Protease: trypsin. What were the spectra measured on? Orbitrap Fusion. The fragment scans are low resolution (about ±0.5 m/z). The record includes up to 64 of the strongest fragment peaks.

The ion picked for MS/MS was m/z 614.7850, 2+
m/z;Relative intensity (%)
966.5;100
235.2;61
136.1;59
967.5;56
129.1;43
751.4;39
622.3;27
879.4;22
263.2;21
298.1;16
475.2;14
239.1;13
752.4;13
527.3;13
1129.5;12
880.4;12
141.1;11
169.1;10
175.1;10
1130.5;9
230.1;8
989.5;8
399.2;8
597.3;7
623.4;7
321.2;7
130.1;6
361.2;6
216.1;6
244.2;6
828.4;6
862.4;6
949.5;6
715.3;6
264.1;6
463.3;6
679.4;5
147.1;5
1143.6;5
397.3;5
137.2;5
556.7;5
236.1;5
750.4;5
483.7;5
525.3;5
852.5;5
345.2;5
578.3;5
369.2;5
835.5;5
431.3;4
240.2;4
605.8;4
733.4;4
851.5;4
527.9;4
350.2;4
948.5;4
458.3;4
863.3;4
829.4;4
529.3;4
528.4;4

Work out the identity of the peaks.
175.1 y1 +R, 361.2 y3 +GE, 475.2 y4 +N, 622.3 y5 +F, 751.4 y6 +E, 879.4 y7 +Q, 966.5 y8 +S, 483.7 y8++, 1129.5 y9 +Y, 263.2 b2 +VY, 350.2 b3 +S, 458.3 y4-NH3, 733.4 y6-H2O, 862.4 y7-NH3, 948.5 y8-H2O, 949.5 y8-NH3, 851.5 b7-NH3, 235.2 a2, 605.8 precursor-H2O++, 136.1 imm(Y), 623.4 y5 isotope, 752.4 y6 isotope, 863.3 y7-NH3 isotope, 880.4 y7 isotope, 967.5 y8 isotope, 1130.5 y9 isotope

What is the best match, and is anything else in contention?
VYSQEFNGER
Confidence: very high